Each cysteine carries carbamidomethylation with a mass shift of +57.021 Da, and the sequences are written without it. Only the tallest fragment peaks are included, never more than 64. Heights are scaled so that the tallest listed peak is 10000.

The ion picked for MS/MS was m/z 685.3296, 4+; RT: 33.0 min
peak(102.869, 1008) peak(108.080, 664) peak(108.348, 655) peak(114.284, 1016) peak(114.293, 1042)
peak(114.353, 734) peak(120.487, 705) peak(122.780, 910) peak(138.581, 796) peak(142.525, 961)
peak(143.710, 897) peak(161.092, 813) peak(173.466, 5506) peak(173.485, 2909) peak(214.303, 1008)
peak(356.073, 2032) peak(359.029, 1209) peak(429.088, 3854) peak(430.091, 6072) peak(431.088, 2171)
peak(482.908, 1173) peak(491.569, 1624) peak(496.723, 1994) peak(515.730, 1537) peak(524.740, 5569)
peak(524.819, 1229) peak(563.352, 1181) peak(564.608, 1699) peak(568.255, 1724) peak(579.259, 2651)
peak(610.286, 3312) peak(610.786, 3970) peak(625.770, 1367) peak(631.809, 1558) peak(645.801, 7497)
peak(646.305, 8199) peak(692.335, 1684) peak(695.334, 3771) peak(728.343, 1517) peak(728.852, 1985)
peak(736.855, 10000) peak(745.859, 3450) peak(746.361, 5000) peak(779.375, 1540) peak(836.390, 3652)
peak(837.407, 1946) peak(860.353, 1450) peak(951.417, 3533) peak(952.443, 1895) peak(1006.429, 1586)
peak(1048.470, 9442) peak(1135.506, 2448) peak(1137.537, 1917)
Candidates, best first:
  TTHHGHTGYINAVTISPDGSLCASGGK - 90%
PTMs: only the fixed ones
Elemental formula: C115H180N36O40S
Calculated monoisotopic mass: 2737.2878 Da
Intensity explained: 60%
Bonds covered: 12 of 26
From protein: RACK1 Cpc2 (cpc2, B6K8C2)
Protein positions: 186-212
Precursor neutral mass: 2737.289 Da
Fragment matches: 736.86 = b14-H2O^2+, 1048.47 = y11, 646.31 = b12^2+ M+1, 645.80 = b12^2+, 524.74 = y11^2+, 746.36 = b14^2+ M+1, 610.79 = b11^2+ M+1, 695.33 = b13^2+, 836.39 = y9, 951.42 = y10, 745.86 = b14^2+, 610.29 = b11^2+, 579.26 = y6, 1135.51 = y12, 496.72 = b9^2+, 837.41 = b16-NH3^2+, 568.26 = y12^2+, 692.34 = y7, 779.38 = y8, 515.73 = y11-H2O^2+

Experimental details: Biological source: Schizosaccharomyces japonicus. Recorded for this sample: material: vegetative cells; genotype: parental strain (untagged); treatment: no bait (parental control); extract: streptavidin enrichment of biotinylated proteins. The protease used was trypsin. Acquisition: HCD on Orbitrap Fusion.